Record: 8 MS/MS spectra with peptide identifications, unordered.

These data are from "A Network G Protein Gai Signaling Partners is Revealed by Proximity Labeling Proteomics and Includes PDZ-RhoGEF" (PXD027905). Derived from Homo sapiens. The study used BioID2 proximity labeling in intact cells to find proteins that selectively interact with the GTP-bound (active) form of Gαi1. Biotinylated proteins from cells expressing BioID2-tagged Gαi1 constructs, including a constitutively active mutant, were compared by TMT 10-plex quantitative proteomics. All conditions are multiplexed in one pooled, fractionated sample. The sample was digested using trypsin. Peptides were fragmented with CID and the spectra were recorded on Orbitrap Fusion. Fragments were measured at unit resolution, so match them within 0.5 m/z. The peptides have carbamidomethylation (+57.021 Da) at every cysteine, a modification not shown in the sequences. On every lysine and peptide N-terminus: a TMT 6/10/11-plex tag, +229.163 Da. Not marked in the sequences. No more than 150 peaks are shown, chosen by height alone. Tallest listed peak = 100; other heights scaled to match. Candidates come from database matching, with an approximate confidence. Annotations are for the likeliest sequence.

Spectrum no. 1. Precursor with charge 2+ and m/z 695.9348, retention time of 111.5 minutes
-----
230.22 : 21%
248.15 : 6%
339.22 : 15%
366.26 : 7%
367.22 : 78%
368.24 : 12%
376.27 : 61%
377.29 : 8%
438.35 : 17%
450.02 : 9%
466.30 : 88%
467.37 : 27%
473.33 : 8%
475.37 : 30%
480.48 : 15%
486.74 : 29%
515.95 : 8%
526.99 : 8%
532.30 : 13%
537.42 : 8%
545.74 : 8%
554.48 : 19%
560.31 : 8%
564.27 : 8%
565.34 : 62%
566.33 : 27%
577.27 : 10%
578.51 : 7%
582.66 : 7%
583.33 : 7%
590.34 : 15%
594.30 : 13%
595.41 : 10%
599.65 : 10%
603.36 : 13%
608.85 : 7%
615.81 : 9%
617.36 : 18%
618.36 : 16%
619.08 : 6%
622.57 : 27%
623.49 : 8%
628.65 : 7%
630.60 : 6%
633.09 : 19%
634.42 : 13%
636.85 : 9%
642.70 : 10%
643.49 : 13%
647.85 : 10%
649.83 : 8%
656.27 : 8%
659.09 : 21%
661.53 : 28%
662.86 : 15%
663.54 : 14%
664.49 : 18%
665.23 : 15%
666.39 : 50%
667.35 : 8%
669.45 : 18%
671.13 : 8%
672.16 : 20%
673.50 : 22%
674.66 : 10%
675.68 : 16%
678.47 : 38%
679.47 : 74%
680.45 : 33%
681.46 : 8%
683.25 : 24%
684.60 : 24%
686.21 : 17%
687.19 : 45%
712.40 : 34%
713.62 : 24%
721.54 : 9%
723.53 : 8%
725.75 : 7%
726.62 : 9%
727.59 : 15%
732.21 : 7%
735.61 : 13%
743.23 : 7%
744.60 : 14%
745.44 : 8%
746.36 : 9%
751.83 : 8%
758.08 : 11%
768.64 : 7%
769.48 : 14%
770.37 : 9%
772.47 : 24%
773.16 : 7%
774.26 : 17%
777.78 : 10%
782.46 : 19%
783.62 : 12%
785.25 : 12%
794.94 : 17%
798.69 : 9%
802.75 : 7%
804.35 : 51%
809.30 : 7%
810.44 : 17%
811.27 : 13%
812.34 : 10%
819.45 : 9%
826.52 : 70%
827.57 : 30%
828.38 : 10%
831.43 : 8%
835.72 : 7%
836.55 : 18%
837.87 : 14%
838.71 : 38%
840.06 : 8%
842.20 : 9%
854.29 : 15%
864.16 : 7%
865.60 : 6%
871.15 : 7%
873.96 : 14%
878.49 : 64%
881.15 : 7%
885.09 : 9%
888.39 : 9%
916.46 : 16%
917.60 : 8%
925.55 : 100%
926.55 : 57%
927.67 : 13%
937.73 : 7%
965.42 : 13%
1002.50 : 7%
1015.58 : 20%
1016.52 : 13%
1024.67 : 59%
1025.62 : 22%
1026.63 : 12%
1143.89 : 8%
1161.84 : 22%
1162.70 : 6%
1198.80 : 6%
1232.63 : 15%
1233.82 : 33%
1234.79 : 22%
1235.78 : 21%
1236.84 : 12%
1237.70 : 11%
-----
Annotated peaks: 376.27 [y1], 475.37 [y2], 679.47 [y4], 826.52 [y5], 925.55 [y6], 1024.67 [y7], 367.22 [b1], 466.30 [b2], 565.34 [b3], 712.40 [b4], 769.48 [b5], 916.46 [b6], 1015.58 [b7], 339.22 [a1], 438.35 [a2], 537.42 [a3], 687.19 [p-H2O++], 368.24 [b1 iso1], 377.29 [y1 iso1], 467.37 [b2 iso1], 566.33 [b3 iso1], 680.45 [y4 iso1], 770.37 [b5 iso1], 827.57 [y5 iso1], 917.60 [b6 iso1], 926.55 [y6 iso1], 1016.52 [b7 iso1], 1025.62 [y7 iso1]
Rank 1: HVVFGFVK
Match confidence: 99%
Formula: C63[13C]8H109N13[15N]2O13

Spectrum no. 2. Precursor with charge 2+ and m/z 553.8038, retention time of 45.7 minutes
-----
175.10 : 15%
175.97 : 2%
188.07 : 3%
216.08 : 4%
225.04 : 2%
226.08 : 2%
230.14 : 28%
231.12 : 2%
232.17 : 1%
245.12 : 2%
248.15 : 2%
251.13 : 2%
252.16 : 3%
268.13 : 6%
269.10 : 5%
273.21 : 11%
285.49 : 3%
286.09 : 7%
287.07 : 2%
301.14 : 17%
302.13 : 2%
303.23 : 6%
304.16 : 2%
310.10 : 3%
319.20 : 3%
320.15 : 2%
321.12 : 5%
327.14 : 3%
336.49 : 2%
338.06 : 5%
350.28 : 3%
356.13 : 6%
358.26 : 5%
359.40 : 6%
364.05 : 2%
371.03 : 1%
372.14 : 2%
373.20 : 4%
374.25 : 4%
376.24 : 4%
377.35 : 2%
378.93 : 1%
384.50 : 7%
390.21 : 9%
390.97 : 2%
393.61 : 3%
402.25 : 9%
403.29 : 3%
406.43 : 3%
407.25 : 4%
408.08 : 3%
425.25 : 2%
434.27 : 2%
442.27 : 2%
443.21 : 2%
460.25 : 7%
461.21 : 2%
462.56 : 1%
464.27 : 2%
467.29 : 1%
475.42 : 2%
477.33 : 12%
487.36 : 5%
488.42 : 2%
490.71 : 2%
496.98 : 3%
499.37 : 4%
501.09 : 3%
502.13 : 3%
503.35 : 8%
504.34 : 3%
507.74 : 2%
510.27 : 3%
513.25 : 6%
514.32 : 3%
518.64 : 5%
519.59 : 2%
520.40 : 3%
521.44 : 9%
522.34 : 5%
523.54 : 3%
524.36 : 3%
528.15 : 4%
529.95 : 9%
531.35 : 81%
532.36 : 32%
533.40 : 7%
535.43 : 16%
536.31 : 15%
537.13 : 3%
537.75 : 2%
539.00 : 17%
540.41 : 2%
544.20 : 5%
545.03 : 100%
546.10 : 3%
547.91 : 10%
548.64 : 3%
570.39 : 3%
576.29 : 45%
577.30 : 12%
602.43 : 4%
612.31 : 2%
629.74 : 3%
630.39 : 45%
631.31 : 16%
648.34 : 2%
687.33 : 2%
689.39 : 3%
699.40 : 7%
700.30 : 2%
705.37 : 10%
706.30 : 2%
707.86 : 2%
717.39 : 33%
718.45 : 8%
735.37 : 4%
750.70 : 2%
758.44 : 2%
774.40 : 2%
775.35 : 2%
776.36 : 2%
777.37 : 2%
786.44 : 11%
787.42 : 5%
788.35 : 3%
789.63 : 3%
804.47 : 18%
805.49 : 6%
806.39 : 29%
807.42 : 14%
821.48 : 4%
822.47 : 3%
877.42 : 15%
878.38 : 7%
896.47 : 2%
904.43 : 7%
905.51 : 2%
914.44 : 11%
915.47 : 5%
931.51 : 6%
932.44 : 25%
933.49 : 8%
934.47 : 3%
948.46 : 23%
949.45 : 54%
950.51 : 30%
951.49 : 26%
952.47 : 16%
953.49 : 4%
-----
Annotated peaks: 175.10 [y1], 303.23 [y2], 390.21 [y3], 477.33 [y4], 576.29 [y5], 705.37 [y6], 806.39 [y7], 301.14 [b1], 402.25 [b2], 531.35 [b3], 630.39 [b4], 717.39 [b5], 804.47 [b6], 932.44 [b7], 373.20 [y3-NH3], 460.25 [y4-NH3], 230.14 [y4-H2O++], 687.33 [y6-H2O], 513.25 [b3-H2O], 612.31 [b4-H2O], 699.40 [b5-H2O], 786.44 [b6-H2O], 914.44 [b7-H2O], 273.21 [a1], 503.35 [a3], 545.03 [p-H2O++], 403.29 [b2 iso1], 461.21 [y4-NH3 iso1], 532.36 [b3 iso1], 577.30 [y5 iso1], 631.31 [b4 iso1], 700.30 [b5-H2O iso1], 706.30 [y6 iso1], 718.45 [b5 iso1], 787.42 [b6-H2O iso1], 805.49 [b6 iso1], 807.42 [y7 iso1], 933.49 [b7 iso1]
Rank 1: ATEVSSQR
Match confidence: 99%
Formula: C42[13C]4H80N13[15N]O17

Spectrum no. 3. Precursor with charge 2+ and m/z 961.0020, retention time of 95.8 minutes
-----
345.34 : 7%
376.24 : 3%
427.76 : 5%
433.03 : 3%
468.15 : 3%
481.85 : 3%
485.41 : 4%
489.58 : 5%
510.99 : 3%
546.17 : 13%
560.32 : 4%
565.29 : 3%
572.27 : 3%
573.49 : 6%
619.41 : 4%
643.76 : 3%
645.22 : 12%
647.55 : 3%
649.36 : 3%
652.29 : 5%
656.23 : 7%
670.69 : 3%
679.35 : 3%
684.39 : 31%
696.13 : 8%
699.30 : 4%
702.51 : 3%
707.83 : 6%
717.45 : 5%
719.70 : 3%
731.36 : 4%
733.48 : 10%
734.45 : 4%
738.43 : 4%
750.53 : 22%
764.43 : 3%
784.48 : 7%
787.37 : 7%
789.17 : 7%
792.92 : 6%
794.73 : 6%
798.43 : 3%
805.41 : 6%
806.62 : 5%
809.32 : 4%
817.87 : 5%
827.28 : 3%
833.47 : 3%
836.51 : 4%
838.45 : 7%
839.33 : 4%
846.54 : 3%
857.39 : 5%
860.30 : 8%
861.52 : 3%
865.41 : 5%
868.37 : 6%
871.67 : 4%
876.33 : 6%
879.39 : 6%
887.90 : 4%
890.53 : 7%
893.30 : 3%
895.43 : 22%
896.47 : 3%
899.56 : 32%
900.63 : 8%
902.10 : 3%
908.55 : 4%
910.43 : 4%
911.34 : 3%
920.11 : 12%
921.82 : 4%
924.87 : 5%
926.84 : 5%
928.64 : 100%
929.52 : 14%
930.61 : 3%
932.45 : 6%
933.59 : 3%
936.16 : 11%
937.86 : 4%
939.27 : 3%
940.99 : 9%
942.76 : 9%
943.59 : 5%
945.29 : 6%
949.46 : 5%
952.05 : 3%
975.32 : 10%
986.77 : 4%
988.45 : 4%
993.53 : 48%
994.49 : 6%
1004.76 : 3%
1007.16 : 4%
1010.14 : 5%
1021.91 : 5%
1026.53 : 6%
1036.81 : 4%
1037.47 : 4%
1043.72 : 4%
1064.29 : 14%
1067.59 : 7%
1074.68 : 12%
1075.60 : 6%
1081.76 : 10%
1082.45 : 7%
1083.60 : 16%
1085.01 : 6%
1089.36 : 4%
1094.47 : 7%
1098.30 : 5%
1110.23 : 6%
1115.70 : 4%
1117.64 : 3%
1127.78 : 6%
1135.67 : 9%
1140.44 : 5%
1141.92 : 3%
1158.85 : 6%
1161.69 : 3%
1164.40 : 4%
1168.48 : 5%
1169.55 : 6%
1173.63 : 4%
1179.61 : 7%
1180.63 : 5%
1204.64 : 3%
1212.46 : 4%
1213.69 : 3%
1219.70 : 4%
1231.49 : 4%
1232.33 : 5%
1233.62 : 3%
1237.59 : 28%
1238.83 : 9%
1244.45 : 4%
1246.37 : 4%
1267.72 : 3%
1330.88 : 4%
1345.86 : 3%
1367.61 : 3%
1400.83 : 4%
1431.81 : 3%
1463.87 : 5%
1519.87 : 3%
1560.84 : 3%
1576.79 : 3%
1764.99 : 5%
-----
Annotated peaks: 928.64 [y9], 1237.59 [y12], 1519.87 [y15], 1576.79 [y16], 345.34 [b1], 684.39 [b5], 993.53 [b8], 1064.29 [b9], 1161.69 [b10], 1219.70 [y12-H2O], 764.43 [b6-NH3], 860.30 [b7-H2O], 975.32 [b8-H2O], 929.52 [y9 iso1], 994.49 [b8 iso1]
Rank 1: DGGPQPPDAPQLVSSAR
Match confidence: 90%
Formula: C79[13C]4H134N23[15N]O28

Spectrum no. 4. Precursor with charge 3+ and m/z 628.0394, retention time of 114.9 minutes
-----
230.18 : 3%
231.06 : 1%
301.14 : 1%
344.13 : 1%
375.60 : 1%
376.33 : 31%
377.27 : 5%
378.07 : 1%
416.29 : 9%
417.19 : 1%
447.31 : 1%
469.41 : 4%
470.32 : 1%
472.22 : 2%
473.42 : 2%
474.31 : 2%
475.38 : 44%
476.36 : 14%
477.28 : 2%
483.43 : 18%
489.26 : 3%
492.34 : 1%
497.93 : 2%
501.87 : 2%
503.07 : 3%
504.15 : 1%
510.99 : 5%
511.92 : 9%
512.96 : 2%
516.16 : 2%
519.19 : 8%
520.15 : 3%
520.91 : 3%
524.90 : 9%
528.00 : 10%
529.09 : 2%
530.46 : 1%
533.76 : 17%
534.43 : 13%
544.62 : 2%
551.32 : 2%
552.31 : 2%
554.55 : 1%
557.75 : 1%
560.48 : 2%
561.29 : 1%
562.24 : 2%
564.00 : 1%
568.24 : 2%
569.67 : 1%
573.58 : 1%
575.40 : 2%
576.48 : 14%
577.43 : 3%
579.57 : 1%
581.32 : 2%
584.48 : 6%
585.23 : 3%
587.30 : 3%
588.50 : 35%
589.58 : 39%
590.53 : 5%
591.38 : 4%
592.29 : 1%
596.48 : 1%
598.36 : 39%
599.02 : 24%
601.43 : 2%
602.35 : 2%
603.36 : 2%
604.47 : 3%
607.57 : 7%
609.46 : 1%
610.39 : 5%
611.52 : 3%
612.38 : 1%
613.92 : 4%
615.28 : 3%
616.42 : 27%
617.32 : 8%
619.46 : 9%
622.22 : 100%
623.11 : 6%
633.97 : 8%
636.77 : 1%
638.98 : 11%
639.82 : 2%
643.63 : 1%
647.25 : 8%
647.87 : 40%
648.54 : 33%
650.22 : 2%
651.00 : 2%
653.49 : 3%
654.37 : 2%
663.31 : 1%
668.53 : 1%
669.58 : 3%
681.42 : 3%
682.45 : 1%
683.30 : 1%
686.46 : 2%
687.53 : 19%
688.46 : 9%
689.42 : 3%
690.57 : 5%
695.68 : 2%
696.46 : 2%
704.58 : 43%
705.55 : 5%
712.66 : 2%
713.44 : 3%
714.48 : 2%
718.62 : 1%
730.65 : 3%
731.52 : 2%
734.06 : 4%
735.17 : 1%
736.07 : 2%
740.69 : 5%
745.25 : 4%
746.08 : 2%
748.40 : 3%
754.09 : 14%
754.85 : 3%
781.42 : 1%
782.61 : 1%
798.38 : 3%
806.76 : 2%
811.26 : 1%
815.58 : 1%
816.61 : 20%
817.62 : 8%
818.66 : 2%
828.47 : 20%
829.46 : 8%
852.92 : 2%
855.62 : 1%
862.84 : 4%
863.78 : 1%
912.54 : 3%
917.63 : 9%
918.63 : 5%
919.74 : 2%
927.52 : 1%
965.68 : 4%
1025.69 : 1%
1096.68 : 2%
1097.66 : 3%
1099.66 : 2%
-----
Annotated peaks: 376.33 [y1], 475.38 [y2], 588.50 [y3], 687.53 [y4], 816.61 [y5], 917.63 [y6], 528.00 [y7++], 734.06 [y11++], 416.29 [b2], 713.44 [b5], 828.47 [b6], 965.68 [b7], 483.43 [b7++], 533.76 [b8++], 598.36 [b9++], 647.87 [b10++], 704.58 [b11++], 754.09 [b12++], 576.48 [y8-H2O++], 524.90 [b8-H2O++], 589.58 [b9-H2O++], 638.98 [b10-H2O++], 622.22 [p-H2O+++], 377.27 [y1 iso1], 417.19 [b2 iso1], 476.36 [y2 iso1], 688.46 [y4 iso1], 714.48 [b5 iso1], 817.62 [y5 iso1], 829.46 [b6 iso1], 918.63 [y6 iso1]
Rank 1: ADLLADHTEVIVK
Match confidence: 99%
Formula: C79[13C]8H146N18[15N]2O25

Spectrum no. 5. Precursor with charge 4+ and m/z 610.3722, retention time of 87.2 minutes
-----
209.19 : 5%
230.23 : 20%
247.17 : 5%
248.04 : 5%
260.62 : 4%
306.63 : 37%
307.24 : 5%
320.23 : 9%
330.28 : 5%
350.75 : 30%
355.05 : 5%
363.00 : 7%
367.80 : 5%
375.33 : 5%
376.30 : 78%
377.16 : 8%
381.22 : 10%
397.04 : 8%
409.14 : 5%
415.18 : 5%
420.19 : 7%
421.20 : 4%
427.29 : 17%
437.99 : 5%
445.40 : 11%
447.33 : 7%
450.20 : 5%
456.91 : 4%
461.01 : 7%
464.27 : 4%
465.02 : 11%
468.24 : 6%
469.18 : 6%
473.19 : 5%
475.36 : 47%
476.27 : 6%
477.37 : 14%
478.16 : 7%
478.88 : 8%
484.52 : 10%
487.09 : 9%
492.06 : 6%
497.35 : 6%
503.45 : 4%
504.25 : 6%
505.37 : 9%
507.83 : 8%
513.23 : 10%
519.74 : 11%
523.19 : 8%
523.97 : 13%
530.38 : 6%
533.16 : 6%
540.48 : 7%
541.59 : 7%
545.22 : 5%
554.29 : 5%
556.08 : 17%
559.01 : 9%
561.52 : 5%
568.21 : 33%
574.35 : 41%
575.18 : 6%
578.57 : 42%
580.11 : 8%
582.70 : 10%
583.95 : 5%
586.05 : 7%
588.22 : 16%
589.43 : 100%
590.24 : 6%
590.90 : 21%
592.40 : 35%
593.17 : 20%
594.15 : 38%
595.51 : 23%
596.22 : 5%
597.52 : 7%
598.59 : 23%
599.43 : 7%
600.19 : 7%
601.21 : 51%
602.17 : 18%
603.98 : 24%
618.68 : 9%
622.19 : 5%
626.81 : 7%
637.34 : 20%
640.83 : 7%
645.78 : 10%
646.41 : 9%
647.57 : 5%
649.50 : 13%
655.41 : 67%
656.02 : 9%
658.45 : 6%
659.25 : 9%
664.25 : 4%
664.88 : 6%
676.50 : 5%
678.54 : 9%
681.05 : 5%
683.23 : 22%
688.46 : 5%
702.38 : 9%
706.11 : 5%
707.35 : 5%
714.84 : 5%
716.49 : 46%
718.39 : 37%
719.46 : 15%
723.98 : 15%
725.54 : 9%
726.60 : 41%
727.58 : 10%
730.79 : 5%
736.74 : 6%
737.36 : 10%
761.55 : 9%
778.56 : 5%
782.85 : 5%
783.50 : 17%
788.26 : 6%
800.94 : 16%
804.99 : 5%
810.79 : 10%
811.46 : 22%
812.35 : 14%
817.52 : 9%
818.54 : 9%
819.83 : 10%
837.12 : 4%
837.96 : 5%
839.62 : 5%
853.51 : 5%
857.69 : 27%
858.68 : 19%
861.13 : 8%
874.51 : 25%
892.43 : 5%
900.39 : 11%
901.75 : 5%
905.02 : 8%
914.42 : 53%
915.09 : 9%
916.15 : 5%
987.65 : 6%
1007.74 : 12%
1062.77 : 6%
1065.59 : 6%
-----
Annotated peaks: 376.30 [y1], 475.36 [y2], 306.63 [y3++], 725.54 [y4], 839.62 [y5], 1007.74 [y7], 683.23 [y8++], 726.60 [y9++], 811.46 [y11++], 574.35 [y12+++], 445.40 [b2], 718.39 [b5], 817.52 [b6], 874.51 [b7], 987.65 [b8], 716.49 [b10++], 857.69 [b13++], 914.42 [b14++], 655.41 [b15+++], 427.29 [b2-H2O], 377.16 [y1 iso1], 476.27 [y2 iso1], 719.46 [b5 iso1]
Rank 1: TNTTAVGISKPANIHVK
Match confidence: 99%
Formula: C100[13C]12H191N26[15N]3O30

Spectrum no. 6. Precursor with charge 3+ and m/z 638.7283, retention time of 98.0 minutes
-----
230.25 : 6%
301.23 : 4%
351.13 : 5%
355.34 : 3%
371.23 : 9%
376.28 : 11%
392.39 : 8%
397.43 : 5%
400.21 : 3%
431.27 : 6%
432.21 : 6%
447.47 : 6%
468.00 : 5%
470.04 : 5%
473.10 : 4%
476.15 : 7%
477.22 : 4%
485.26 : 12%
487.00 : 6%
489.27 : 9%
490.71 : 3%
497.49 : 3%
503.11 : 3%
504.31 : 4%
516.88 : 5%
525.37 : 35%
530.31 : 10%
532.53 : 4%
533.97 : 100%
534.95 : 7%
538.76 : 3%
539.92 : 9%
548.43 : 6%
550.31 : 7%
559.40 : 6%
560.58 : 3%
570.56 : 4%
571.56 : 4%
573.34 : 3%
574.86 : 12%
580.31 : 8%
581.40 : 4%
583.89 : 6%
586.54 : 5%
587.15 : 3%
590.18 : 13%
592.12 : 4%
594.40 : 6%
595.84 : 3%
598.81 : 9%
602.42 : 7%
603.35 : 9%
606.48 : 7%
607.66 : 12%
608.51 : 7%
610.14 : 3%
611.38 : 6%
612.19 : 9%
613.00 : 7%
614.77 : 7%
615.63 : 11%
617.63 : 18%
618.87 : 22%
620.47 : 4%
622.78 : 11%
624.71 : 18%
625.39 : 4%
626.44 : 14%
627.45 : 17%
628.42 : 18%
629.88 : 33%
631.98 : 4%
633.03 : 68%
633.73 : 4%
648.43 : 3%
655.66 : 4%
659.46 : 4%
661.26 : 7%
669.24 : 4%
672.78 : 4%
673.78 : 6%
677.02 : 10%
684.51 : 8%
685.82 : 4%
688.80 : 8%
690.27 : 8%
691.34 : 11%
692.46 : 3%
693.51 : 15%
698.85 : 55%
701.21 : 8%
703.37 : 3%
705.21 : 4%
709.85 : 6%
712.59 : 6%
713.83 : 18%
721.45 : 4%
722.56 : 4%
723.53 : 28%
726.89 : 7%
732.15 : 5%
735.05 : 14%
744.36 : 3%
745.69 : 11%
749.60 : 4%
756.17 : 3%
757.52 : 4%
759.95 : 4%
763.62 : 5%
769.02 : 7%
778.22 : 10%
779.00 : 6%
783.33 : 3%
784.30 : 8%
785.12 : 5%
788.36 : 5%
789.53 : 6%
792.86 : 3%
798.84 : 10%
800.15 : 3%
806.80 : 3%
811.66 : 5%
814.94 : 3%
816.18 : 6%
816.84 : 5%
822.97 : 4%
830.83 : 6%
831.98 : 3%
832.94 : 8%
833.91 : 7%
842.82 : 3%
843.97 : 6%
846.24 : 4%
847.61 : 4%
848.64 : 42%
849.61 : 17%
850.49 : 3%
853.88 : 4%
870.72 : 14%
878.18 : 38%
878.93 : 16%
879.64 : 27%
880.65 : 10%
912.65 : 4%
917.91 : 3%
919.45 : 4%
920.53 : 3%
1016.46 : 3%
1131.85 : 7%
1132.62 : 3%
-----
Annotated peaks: 376.28 [y1], 489.27 [y2], 602.42 [y3], 848.64 [y5], 627.45 [b4], 533.97 [b8++], 607.66 [b9++], 713.83 [b11++], 633.03 [p-H2O+++], 849.61 [y5 iso1]
Rank 1: SRPGRPADFVLLK
Match confidence: 99%
Formula: C82[13C]8H150N22[15N]2O21

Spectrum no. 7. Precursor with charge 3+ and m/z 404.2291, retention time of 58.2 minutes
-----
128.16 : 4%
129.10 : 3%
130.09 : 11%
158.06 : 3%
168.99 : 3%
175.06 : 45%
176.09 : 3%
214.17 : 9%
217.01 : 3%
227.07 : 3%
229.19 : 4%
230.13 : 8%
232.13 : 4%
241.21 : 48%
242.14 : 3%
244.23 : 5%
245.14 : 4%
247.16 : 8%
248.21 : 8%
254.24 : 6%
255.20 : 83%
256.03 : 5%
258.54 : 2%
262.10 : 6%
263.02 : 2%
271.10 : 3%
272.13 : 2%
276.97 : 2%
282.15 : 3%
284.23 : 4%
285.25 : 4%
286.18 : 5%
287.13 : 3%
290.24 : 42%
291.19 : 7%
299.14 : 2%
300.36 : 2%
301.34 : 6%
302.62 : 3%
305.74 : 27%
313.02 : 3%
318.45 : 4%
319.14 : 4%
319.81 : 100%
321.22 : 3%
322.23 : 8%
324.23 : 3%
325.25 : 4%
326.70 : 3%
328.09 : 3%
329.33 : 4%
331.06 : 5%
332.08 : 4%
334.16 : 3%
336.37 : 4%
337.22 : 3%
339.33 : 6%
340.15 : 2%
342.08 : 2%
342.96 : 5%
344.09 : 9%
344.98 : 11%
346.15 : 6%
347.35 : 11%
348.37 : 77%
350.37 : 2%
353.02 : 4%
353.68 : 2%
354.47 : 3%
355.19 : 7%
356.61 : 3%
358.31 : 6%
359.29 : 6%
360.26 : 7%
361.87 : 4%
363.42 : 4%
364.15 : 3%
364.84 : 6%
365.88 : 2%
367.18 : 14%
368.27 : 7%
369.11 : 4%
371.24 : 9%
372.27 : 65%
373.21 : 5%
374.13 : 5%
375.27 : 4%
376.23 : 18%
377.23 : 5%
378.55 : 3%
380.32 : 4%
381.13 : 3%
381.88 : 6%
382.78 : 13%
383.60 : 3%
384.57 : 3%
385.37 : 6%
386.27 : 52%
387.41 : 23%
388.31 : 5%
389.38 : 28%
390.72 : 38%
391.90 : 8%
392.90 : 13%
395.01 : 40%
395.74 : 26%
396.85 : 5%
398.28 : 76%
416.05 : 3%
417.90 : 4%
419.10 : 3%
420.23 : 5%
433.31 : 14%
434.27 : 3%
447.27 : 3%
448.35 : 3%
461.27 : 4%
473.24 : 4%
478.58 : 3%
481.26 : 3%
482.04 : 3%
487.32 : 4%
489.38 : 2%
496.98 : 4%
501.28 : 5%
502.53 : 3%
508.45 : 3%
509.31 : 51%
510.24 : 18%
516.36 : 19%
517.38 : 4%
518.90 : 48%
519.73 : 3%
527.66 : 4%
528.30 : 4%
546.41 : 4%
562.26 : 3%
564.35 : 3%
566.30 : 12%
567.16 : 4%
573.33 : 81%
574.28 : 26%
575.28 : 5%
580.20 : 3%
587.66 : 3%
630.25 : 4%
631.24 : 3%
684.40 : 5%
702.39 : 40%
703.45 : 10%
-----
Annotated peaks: 175.06 [y1], 290.24 [y2], 516.36 [y4], 573.33 [y5], 702.39 [y6], 372.27 [b2], 509.31 [b3], 255.20 [b3++], 319.81 [b4++], 348.37 [b5++], 518.90 [b8++], 395.74 [b6-H2O++], 398.28 [p-H2O+++], 373.21 [b2 iso1], 510.24 [b3 iso1], 517.38 [y4 iso1], 574.28 [y5 iso1], 703.45 [y6 iso1]
Rank 1: AAHEGLIDR
Match confidence: 99%
Formula: C49[13C]4H88N15[15N]O16

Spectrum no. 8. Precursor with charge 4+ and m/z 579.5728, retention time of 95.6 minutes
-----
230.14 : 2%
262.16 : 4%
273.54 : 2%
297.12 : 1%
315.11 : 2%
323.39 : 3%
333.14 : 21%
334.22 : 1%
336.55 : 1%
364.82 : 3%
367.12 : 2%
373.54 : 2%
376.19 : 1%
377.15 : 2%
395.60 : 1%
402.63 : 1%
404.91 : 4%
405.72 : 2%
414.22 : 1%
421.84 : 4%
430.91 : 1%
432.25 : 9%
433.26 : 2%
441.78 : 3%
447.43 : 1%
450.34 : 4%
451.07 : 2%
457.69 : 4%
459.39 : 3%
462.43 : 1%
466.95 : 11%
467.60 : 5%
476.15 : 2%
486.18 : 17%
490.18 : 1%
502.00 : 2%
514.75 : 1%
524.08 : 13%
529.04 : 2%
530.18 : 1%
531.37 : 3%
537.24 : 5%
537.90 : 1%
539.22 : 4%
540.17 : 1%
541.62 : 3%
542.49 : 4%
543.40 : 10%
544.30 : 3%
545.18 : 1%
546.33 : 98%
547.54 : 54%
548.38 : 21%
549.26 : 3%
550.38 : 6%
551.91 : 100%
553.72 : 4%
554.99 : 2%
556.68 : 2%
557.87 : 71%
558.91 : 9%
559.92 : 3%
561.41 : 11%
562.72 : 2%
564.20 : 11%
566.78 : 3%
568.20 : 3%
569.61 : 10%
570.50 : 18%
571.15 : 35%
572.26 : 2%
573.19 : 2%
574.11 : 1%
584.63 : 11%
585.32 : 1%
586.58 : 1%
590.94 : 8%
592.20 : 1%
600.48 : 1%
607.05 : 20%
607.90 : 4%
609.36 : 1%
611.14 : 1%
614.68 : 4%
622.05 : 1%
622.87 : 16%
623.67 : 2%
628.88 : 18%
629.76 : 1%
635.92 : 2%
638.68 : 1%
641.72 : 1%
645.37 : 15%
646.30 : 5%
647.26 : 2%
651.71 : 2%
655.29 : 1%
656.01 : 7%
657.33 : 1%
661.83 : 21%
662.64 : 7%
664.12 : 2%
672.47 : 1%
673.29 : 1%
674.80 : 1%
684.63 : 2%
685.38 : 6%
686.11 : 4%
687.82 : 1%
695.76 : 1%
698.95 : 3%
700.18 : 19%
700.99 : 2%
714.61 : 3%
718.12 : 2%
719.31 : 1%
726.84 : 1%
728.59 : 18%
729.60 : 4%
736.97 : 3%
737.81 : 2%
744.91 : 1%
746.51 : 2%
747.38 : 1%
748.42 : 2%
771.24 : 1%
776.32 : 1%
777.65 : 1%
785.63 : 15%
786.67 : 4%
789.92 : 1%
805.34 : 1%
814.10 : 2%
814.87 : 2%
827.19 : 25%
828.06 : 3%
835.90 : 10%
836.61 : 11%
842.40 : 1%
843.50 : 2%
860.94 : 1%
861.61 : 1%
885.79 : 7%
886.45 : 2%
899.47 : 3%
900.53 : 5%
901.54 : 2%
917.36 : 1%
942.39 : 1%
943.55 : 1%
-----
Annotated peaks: 262.16 [y2], 333.14 [y3], 432.25 [y4], 546.33 [y5], 645.37 [y6], 746.51 [y7], 459.39 [y9++], 684.63 [b2], 607.05 [b6++], 700.18 [b7++], 728.59 [b8++], 486.18 [b8+++], 785.63 [b9++], 524.08 [b9+++], 835.90 [b10++], 557.87 [b10+++], 590.94 [b11+++], 628.88 [b12+++], 661.83 [b13+++], 543.40 [y10-H2O++], 571.15 [y15-H2O+++], 827.19 [b10-H2O++], 551.91 [y10++ or b10-H2O+++], 433.26 [y4 iso1], 646.30 [y6 iso1], 747.38 [y7 iso1]
Rank 1: KPHYDIWGNTVNVASR
Match confidence: 99%
Formula: C99[13C]8H165N27[15N]2O28